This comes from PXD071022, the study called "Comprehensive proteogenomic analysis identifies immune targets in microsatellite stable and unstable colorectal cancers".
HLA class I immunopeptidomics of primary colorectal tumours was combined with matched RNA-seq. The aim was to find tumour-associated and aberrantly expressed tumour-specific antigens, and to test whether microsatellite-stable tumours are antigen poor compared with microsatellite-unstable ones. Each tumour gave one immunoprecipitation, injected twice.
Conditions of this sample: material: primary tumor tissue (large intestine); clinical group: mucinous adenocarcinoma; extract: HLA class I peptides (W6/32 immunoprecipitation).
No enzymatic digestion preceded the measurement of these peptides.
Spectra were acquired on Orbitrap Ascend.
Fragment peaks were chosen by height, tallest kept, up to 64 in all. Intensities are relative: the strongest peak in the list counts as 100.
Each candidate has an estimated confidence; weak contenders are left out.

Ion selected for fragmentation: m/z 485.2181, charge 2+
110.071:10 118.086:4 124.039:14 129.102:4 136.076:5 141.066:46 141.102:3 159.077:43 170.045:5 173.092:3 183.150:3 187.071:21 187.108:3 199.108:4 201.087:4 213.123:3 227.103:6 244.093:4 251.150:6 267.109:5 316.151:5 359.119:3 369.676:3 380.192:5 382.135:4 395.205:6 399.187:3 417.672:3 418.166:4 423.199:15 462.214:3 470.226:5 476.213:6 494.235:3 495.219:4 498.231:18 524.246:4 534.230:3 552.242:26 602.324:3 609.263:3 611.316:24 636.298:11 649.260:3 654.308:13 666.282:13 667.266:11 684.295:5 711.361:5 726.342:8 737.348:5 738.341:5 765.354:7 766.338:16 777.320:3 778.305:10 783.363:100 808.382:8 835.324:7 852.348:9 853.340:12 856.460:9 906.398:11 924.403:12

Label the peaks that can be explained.
118.086 is y1 +V | 498.231 is y4 +HEN | 611.316 is y5 +I | 726.342 is y6 +D | 783.363 is y7 +G | 187.071 is b2 +GE | 244.093 is b3 +G | 359.119 is b4 +D | 609.263 is b6 +IH | 852.348 is b8 +EN | 765.354 is y7-H2O | 766.338 is y7-NH3 | 835.324 is b8-NH3 | 417.672 is b8-H2O²⁺ | 418.166 is b8-NH3²⁺ | 159.077 is a2 | 476.213 is parent-H2O²⁺ | 251.150 is int IH | 267.109 is int HE | 380.192 is int IHE | 423.199 is int GDIH | 494.235 is int IHEN | 495.219 is int DIHE | 110.071 is immonium H

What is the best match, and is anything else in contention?
GEGDIHENV
Est. probability: 99%

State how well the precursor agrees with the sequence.
A theoretical m/z of 485.2172 puts the error at +1.8 ppm.

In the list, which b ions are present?
b2, b3, b4, b6 and b8.